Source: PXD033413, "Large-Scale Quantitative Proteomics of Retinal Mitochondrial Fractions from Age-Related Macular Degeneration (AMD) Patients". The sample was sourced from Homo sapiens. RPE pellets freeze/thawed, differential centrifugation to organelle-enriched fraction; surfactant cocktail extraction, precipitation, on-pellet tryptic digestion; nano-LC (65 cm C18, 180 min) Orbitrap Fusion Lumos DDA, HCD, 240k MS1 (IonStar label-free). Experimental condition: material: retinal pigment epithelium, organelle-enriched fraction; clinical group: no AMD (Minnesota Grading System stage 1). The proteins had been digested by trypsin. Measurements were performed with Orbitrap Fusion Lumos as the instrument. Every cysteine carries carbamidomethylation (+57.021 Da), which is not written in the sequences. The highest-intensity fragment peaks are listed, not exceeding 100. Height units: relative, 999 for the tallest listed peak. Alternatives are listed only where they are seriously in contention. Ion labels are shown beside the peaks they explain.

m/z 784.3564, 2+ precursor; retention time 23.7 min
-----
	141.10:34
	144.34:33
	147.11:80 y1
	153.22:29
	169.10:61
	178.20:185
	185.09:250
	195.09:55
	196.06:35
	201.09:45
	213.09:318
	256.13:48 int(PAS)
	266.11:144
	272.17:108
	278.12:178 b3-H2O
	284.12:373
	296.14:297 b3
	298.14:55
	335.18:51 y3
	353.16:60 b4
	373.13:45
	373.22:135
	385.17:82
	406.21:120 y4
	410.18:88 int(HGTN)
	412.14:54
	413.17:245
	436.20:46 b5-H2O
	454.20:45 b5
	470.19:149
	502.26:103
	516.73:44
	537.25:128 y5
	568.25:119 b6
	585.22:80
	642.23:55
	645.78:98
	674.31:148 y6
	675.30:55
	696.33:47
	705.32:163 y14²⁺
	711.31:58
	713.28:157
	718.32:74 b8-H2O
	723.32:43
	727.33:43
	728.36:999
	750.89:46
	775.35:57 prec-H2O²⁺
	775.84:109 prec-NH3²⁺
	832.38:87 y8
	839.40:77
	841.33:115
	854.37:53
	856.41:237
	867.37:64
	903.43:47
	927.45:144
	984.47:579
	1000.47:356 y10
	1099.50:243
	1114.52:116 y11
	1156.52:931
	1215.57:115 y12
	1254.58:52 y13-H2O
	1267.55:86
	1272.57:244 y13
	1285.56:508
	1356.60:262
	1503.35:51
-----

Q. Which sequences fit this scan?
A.
1. SAHGTNPASAHMAGMK 99%
Another precursor seems to contribute: DPAEGDGAQPEETPR (2+, m/z 784.84): b2 213.09, y2 272.17, b3 284.12, y3 373.22, b4 413.17, b5 470.19, y4 502.26, b7 642.23, b8 713.28, y6 728.36, b9 841.33, y7 856.41, y8 927.45, y9 984.47, y10 1099.50, y11 1156.52, y12 1285.56, y13 1356.60